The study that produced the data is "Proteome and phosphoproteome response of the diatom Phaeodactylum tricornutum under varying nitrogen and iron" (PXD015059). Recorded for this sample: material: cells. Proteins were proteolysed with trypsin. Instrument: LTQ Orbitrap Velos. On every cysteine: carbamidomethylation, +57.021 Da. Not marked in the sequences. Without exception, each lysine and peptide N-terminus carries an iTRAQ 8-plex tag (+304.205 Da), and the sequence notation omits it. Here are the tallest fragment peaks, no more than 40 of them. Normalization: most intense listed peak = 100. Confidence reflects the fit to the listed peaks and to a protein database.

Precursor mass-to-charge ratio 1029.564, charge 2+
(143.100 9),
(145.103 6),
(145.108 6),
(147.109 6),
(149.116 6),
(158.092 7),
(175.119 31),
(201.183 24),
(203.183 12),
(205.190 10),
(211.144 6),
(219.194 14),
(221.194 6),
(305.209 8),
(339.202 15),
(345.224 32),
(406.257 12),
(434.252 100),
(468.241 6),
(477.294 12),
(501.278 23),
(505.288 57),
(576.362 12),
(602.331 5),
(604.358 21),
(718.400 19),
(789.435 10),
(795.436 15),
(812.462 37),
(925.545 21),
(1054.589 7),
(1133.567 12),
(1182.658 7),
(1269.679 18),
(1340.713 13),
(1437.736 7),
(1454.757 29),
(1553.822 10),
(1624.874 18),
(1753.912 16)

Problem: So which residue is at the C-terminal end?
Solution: Arginine (R).

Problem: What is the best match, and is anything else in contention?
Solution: EAVNASQELPLQEGLR - almost certain

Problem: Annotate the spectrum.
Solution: 158.09 is y1-NH3, 175.12 is y1, 211.14 is int(LP), 339.20 is int(PLQ), 345.22 is y3, 406.26 is a1, 434.25 is b1, 468.24 is int(QELP), 477.29 is a2, 505.29 is b2, 576.36 is a3, 602.33 is y5, 604.36 is b3, 718.40 is b4, 789.44 is b5, 795.44 is y7-NH3, 812.46 is y7, 925.55 is y8, 1054.59 is y9, 1133.57 is b8, 1182.66 is y10, 1269.68 is y11, 1340.71 is y12, 1437.74 is y13-NH3, 1454.76 is y13, 1553.82 is y14, 1624.87 is y15, 1753.91 is b14-NH3